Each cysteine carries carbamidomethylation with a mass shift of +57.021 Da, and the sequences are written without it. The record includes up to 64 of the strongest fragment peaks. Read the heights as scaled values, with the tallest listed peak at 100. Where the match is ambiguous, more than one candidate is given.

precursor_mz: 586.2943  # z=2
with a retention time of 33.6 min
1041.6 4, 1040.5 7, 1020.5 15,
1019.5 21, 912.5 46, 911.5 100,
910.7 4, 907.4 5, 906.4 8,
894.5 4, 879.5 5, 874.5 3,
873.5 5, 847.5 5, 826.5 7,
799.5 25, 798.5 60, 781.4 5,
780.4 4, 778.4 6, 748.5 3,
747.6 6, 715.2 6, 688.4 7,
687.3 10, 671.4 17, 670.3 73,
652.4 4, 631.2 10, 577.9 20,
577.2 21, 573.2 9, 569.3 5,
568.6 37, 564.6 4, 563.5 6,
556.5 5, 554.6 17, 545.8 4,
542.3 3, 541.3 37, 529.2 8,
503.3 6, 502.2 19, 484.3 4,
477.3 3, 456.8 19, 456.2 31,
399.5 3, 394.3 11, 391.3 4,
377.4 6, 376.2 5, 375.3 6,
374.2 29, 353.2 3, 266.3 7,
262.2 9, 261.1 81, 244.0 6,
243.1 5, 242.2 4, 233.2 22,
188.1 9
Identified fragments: 266.3 is y2+ +LK[+6.0201]; 394.3 is y3+ +Q; 541.3 is y4+ +M[+15.9949]; 670.3 is y5+ +E; 798.5 is y6+ +Q; 911.5 is y7+ +L; 456.2 is y7++; 1040.5 is y8+ +E; 261.1 is b2+ +ME; 374.2 is b3+ +L; 502.2 is b4+ +Q; 631.2 is b5+ +E; 778.4 is b6+ +M[+15.9949]; 906.4 is b7+ +Q; 1019.5 is b8+ +L; 652.4 is y5-H2O+; 780.4 is y6-H2O+; 781.4 is y6-NH3+; 894.5 is y7-NH3+; 243.1 is b2-H2O+; 484.3 is b4-H2O+; 233.2 is a2+; 577.2 is p-H2O++; 375.3 is b3+ M+1; 503.3 is b4+ M+1; 542.3 is y4+ M+1; 671.4 is y5+ M+1; 799.5 is y6+ M+1; 907.4 is b7+ M+1; 912.5 is y7+ M+1; 1020.5 is b8+ M+1; 1041.6 is y8+ M+1
Interpretation: MELQEM[+15.9949]QLK[+6.0201]
Estimated probability: 99%
Elemental formula: C42[13C]6H84N12O17S2 | Monoisotopic mass: 1170.5720 Da | Precursor error: +1.7 ppm | Intensity explained: 74% | Cleavages seen: 8 of 8 | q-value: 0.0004 | Neutral mass: 1170.574 Da | Residues whose order the peaks leave open: none

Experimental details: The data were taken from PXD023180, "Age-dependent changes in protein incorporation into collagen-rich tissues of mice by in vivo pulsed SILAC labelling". Organism(s): Mus musculus. Male mice were fed a heavy-lysine SILAC diet for 3-week pulses at different ages (weaning to 7 weeks, with or without a 3-week light chase; 12–15 weeks; 42–45 weeks). The study measured new protein incorporation into cartilage, bone, skin and plasma to follow proteome turnover during skeletal growth and ageing. Experimental condition: treatment: pulsed SILAC heavy lysine diet. The peptides result from digestion with trypsin. Peptide fragmentation: CID. MS2 resolution: low (0.5 m/z tolerance).